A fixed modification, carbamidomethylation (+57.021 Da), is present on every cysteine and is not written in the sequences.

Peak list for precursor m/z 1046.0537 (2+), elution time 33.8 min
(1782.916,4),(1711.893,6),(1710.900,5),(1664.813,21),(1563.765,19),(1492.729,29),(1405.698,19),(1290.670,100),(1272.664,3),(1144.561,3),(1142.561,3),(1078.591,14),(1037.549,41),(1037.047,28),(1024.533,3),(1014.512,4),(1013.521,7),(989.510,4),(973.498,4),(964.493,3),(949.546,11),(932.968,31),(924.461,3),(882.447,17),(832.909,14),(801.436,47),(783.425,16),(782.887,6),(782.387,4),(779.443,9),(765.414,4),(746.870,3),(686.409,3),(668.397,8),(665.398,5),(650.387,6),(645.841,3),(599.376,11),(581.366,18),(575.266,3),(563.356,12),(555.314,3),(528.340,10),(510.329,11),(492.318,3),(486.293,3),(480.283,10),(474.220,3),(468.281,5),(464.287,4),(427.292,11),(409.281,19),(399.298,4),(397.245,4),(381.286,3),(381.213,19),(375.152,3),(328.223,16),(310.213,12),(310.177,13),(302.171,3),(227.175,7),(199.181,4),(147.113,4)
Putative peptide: LLTVTASDPDEGINGKVAYK [99%]
Modifications: none; Molecular formula: C92H151N23O32; Monoisotopic mass: 2090.0895 Da; Error: +1.6 ppm; Explained intensity: 90%; Bond coverage: 16 of 19; Observed mass: 2090.093 Da; Residues whose order the peaks leave open: P9-D10, G12-I13, G15-K16
Assignments: 1290.670 is y12, 801.436 is b8, 1037.549 is precursor-NH3++, 932.968 is y18++, 1492.729 is y14, 1037.047 is precursor-H2O++, 1664.813 is y16, 1405.698 is y13, 1563.765 is y15, 409.281 is b4-H2O, 381.213 is y3, 581.366 is b6-H2O, 882.447 is y17++, 328.223 is b3, 783.425 is b8-H2O, 1078.591 is y10, 832.909 is y16++, 310.177 is y2, 310.213 is b3-H2O, 949.546 is y9, 427.292 is b4, 599.376 is b6, 510.329 is b5-H2O, 528.340 is b5, 480.283 is y4, 779.443 is y7, 668.397 is b7-H2O, 227.175 is b2, 1013.521 is b10, 1711.893 is b17 13C, 782.887 is y15++ 13C, 665.398 is y6, 1710.900 is b17, 199.181 is a2, 782.387 is y15++, 399.298 is a4, 147.113 is y1, 989.510 is y19++, 686.409 is b7, 302.171 is internal TVT, 645.841 is y12++, 924.461 is y18-NH3++, 375.152 is internal TASD, 1142.561 is b11, 746.870 is y14++, 964.493 is b19-NH3++, 1272.664 is y12-H2O

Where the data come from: The sample: run type: standard. Fragmented by HCD. No biological sample was used; the peptides were synthesised.